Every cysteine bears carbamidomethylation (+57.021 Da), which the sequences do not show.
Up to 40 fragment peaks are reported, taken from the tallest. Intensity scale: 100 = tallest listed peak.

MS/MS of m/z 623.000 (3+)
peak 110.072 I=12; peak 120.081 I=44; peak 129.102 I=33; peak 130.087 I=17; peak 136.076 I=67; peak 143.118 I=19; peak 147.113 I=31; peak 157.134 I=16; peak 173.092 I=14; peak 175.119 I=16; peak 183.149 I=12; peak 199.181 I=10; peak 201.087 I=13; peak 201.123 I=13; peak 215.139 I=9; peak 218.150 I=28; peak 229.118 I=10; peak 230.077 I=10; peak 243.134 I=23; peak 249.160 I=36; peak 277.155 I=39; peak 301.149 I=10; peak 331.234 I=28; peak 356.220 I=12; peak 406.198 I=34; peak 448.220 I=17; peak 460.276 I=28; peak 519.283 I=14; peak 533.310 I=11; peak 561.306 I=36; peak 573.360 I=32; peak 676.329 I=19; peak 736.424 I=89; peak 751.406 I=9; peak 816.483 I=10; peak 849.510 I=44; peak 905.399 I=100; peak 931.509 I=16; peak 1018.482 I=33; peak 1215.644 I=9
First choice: KGDFIDNDLIYLELAK
Match probability: 0.99
Runners-up: -
Modifications: none
Chemical formula: C86H135N19O27
Calculated monoisotopic mass: 1865.9775 Da
Matched intensity: 85%
Backbone bonds with an ion: 12 of 15
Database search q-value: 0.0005
Neutral mass: 1865.978 Da
Fragment assignments:
147.113	y1
218.150	y2
331.234	y3
460.276	y4
573.360	y5
736.424	y6
849.510	y7
301.149	b3
448.220	b4
561.306	b5
676.329	b6
905.399	b8
1018.482	b9
129.102	y1-H2O
130.087	y1-NH3
201.123	y2-NH3
533.310	a5
215.139	internal-LE-CO
229.118	internal-ID
230.077	internal-DN
243.134	internal-LE
249.160	internal-IY-CO
277.155	internal-IY
356.220	internal-LEL
406.198	internal-YLE
519.283	internal-IYLE
120.081	immonium F
136.076	immonium Y

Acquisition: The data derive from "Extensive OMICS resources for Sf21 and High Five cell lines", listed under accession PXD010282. Species in the dataset: Spodoptera frugiperda and Trichoplusia ni. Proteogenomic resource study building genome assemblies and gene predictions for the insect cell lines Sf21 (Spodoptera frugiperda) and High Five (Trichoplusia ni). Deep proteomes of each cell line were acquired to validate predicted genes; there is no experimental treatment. Sample conditions: strain: Sf21; material: cells; extract: tryptic peptides, high pH reversed-phase prefractionated; method: MaxQuant Andromeda peak list, HCD FTMS. The protein sample was treated with trypsin for digestion. Where isotope peaks gave a fragment's charge, it was converted to its singly charged m/z.